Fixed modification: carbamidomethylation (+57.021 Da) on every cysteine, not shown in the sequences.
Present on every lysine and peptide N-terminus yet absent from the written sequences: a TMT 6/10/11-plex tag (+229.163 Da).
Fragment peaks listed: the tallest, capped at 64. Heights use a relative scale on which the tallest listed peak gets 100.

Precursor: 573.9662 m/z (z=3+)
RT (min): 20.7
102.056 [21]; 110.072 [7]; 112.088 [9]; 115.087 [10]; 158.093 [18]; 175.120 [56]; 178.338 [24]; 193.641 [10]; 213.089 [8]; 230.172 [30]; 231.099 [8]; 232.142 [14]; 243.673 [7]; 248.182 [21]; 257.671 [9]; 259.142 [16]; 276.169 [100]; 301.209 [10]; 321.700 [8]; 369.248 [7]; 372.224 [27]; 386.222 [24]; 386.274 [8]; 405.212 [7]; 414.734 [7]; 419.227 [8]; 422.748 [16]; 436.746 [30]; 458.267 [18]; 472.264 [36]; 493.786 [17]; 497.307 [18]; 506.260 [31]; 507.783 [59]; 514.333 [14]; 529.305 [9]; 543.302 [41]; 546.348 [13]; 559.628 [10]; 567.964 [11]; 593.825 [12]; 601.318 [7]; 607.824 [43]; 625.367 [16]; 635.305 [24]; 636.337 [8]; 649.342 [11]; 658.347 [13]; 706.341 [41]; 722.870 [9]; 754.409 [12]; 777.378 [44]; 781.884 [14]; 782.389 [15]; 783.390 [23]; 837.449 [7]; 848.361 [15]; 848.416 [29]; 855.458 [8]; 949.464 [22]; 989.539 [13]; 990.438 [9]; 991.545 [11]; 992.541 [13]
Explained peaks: 175.120 = y1 +R | 276.169 = y2 +T | 405.212 = y3 +E | 506.260 = y4 +T | 635.305 = y5 +E | 706.341 = y6 +A | 777.378 = y7 +A | 848.416 = y8 +A | 949.464 = y9 +T | 386.274 = b1 +R | 193.641 = b1(2+) | 514.333 = b2 +Q | 257.671 = b2(2+) | 321.700 = b3(2+) +Q | 386.222 = b4(2+) +E | 436.746 = b5(2+) +T | 472.264 = b6(2+) +A | 507.783 = b7(2+) +A | 543.302 = b8(2+) +A | 607.824 = b9(2+) +E | 658.347 = b10(2+) +T | 722.870 = b11(2+) +E | 158.093 = y1-NH3 | 259.142 = y2-NH3 | 497.307 = b2-NH3 | 625.367 = b3-NH3 | 754.409 = b4-NH3 | 855.458 = b5-NH3 | 649.342 = b10-H2O(2+) | 567.964 = precursor-H2O(3+) | 213.089 = int ET-H2O | 231.099 = int ET | 102.056 = E immonium | 112.088 = R-NH3 immonium | 230.172 = intact tag
Top hit: RQQETAAAETETR
P(correct): 0.99
Mods: only the fixed ones
Molecular formula: C66[13C]4H119N22[15N]O27
Monoisotopic mass: 1718.8750 Da
Explained intensity: 69%
Backbone bonds with an ion: 12 of 12
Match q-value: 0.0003

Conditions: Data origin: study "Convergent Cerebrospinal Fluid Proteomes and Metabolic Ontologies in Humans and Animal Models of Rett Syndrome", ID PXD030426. Species listed for the study: Homo sapiens and Rattus norvegicus. The enzyme used for digestion was trypsin. Acquisition: HCD on Orbitrap Fusion Lumos.